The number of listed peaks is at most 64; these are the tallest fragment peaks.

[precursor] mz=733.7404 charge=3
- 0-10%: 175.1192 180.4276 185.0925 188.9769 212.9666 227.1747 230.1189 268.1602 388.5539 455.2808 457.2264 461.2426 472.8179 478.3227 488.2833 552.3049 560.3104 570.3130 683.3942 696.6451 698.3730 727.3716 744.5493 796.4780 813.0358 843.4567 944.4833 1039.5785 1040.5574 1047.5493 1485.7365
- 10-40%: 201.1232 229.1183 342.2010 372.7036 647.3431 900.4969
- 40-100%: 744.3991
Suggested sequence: DLLLDLIADGLFGVPSVNTAR (0.99)
Modified residues: none
Theoretical neutral mass: 2198.1947 Da
Precursor mass error: +2.1 ppm
Explained intensity: 82%
Cleavages seen: 15 of 20
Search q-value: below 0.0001
Source protein: Carboxylic ester hydrolase (BREH1, F6RL89)
Order not shown by the fragments: D1-L2, A8-G10, N18-A20
Fragment annotation: y1 at 175.1192 | int(PS) at 185.0925 | a2 at 201.1232 | int(LL) at 227.1747 | b2 at 229.1183 | b2 13C at 230.1189 | b3 at 342.2010 | y7^2 at 372.7036 | b4 at 455.2808 | y4 at 461.2426 | b5-H2O at 552.3049 | y5 at 560.3104 | b5 at 570.3130 | y6 at 647.3431 | b6 at 683.3942 | y7-NH3 at 727.3716 | y7 at 744.3991 | b7 at 796.4780 | y8 at 843.4567 | y9 at 900.4969 | b10 at 1039.5785 | y10 at 1047.5493

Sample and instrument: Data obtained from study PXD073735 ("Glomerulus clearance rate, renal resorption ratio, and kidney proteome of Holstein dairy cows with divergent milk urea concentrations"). Source species: Bos taurus. The sample: strain: German Holstein; material: kidney cortex and medulla; medium: total mixed ration, 15% crude protein. Protease for the digest: trypsin. Instrument: Q Exactive HF.